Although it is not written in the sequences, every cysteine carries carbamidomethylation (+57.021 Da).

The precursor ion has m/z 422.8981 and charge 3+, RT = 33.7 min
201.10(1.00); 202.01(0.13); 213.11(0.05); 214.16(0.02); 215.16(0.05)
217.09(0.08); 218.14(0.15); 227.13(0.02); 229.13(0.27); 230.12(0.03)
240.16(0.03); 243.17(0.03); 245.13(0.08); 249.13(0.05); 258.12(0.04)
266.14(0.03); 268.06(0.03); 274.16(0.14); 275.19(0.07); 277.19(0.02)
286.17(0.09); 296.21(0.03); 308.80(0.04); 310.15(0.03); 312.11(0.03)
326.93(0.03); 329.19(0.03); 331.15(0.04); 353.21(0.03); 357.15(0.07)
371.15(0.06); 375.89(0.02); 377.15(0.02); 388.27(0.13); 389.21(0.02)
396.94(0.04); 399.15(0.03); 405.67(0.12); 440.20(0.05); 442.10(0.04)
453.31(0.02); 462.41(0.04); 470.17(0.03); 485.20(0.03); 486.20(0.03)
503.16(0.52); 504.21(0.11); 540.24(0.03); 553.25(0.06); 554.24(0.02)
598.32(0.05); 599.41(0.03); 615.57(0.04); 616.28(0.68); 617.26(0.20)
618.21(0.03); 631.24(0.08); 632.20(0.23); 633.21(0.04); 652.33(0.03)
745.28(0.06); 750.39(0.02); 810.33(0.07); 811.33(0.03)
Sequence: DEVIGTVLQHR (99%)
Modified residues: none
Formula: C54H91N17O18
Monoisotopic mass: 1265.6728 Da
Bonds covered: 6 of 10
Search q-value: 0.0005
Protein match: Replicative helicase loader DnaI (dnaI, P06567)
Location: 242-252
Residues whose order the peaks leave open: D1-E2, V3-I4, G5-T6, H10-R11
Peak identities:
201.10(1.00) [unassigned]; 202.01(0.13) [unassigned]; 213.11(0.05) [unassigned]; 214.16(0.02) [unassigned]; 215.16(0.05) [unassigned]
217.09(0.08) [a2]; 218.14(0.15) [y5(3+)]; 227.13(0.02) [unassigned]; 229.13(0.27) [b4(2+)]; 230.12(0.03) [unassigned]
240.16(0.03) [unassigned]; 243.17(0.03) [unassigned]; 245.13(0.08) [b2]; 249.13(0.05) [unassigned]; 258.12(0.04) [unassigned]
266.14(0.03) [unassigned]; 268.06(0.03) [unassigned]; 274.16(0.14) [unassigned]; 275.19(0.07) [unassigned]; 277.19(0.02) [unassigned]
286.17(0.09) [unassigned]; 296.21(0.03) [unassigned]; 308.80(0.04) [unassigned]; 310.15(0.03) [unassigned]; 312.11(0.03) [y2]
326.93(0.03) [unassigned]; 329.19(0.03) [unassigned]; 331.15(0.04) [unassigned]; 353.21(0.03) [unassigned]; 357.15(0.07) [unassigned]
371.15(0.06) [unassigned]; 375.89(0.02) [unassigned]; 377.15(0.02) [unassigned]; 388.27(0.13) [unassigned]; 389.21(0.02) [unassigned]
396.94(0.04) [unassigned]; 399.15(0.03) [unassigned]; 405.67(0.12) [y7(2+)]; 440.20(0.05) [y3]; 442.10(0.04) [unassigned]
453.31(0.02) [unassigned]; 462.41(0.04) [unassigned]; 470.17(0.03) [unassigned]; 485.20(0.03) [unassigned]; 486.20(0.03) [unassigned]
503.16(0.52) [y9-H2O(2+) or y9-NH3(2+)]; 504.21(0.11) [unassigned]; 540.24(0.03) [unassigned]; 553.25(0.06) [y4]; 554.24(0.02) [y4 M+1]
598.32(0.05) [unassigned]; 599.41(0.03) [unassigned]; 615.57(0.04) [unassigned]; 616.28(0.68) [unassigned]; 617.26(0.20) [unassigned]
618.21(0.03) [unassigned]; 631.24(0.08) [unassigned]; 632.20(0.23) [unassigned]; 633.21(0.04) [unassigned]; 652.33(0.03) [y5]
745.28(0.06) [unassigned]; 750.39(0.02) [unassigned]; 810.33(0.07) [y7]; 811.33(0.03) [y7 M+1]

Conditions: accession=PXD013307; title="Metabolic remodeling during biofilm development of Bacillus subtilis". Sample from Bacillus subtilis subsp. subtilis NCIB 3610 = ATCC 6051 = DSM 10. Time-resolved study of metabolic remodeling during pellicle biofilm development in Bacillus subtilis, combining metabolomics, transcriptomics and proteomics. Biofilm cells were sampled at time points from 8 to 32 hours of growth; these runs are proteomic analyses of late biofilm time points. Recorded for this sample: strain: NCIB 3610; material: pellicle biofilm cells; time: 28 h. The enzyme used for digestion was trypsin. Precursor fragmentation: HCD. Expect fragment mass errors of up to 0.5 m/z.